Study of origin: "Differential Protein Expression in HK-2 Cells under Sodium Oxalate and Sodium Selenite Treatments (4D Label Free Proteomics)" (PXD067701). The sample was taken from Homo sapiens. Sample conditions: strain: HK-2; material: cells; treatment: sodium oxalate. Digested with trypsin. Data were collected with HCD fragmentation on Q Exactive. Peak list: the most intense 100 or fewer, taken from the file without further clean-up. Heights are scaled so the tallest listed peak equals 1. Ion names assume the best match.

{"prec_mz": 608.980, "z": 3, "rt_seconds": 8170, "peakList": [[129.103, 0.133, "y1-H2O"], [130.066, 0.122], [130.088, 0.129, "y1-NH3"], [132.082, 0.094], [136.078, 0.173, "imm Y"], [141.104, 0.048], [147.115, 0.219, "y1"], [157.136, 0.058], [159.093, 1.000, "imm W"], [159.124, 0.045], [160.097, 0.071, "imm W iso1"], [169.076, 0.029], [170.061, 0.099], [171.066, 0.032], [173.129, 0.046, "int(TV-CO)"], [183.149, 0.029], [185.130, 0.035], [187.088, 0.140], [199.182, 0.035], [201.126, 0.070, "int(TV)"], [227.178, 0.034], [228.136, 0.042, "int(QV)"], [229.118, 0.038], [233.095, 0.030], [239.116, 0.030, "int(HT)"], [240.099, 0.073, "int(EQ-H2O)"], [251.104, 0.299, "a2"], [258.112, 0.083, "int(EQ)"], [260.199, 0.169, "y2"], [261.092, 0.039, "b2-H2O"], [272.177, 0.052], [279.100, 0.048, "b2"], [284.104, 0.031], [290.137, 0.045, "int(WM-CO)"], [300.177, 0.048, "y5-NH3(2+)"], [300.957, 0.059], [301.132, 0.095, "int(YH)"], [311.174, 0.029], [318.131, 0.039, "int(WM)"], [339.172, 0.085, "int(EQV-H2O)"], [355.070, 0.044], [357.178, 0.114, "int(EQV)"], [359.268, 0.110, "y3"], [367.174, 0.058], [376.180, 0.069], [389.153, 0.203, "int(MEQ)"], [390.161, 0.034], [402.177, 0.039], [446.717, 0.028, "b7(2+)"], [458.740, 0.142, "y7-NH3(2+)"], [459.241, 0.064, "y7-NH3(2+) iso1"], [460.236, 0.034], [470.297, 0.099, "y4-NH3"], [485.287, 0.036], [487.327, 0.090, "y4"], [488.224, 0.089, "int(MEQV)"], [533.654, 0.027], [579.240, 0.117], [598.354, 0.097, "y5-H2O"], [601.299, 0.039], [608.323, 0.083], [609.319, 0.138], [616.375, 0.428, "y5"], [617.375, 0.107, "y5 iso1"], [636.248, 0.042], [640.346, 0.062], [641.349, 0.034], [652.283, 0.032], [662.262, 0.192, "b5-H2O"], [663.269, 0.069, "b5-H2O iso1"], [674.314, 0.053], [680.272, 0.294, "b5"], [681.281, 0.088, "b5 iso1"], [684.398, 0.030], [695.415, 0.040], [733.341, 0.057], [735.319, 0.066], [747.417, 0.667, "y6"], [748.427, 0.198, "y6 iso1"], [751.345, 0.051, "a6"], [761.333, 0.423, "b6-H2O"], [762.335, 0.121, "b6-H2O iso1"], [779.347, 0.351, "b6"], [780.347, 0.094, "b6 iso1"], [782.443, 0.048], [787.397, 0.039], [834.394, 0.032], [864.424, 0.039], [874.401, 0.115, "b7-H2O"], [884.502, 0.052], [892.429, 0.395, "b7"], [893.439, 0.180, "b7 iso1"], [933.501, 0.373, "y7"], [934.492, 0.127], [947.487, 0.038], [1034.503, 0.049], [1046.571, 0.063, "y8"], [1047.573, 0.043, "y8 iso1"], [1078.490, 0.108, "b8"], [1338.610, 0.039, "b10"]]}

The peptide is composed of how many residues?
A total of 14 residues.

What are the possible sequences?
1) DYYHTVLWMEQVLK, probability 0.99